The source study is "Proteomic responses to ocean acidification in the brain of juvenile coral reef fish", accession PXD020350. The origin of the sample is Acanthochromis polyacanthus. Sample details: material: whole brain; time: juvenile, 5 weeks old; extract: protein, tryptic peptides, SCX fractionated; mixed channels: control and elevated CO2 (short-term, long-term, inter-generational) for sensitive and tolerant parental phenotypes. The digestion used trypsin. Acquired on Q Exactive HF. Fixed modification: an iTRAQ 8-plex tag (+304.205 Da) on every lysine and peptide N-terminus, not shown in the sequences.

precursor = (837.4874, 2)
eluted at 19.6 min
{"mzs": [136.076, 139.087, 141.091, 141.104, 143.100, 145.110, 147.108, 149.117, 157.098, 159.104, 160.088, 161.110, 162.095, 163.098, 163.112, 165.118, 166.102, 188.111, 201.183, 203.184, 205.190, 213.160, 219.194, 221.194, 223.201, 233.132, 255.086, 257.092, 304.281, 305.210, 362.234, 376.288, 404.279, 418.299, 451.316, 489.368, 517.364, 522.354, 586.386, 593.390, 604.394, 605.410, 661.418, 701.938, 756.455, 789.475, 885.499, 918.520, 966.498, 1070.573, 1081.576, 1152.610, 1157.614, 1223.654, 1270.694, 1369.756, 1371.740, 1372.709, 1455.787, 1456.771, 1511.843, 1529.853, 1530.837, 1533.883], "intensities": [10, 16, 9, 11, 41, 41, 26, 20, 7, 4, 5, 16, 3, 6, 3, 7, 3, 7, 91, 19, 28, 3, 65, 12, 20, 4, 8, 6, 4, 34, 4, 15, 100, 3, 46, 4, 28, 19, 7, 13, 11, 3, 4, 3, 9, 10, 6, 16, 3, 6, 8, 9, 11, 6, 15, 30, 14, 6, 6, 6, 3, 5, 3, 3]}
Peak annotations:
immonium Y: 136.08
cleaved tag: 305.21
a1: 376.29
b1: 404.28
y1: 451.32
a2: 489.37
b2: 517.36
y2: 522.35
b3-18: 586.39
y3: 593.39
b3: 604.39
b4: 661.42
y4: 756.46
b5: 789.48
y5: 885.50
b6: 918.52
y7: 1070.57
b7: 1081.58
b8: 1152.61
y8: 1157.61
b9: 1223.65
y9: 1270.69
Ranking:
#1 VLSGQEYAAK (firm)
Monoisotopic mass: 1672.9609 Da; Error: -0.4 ppm; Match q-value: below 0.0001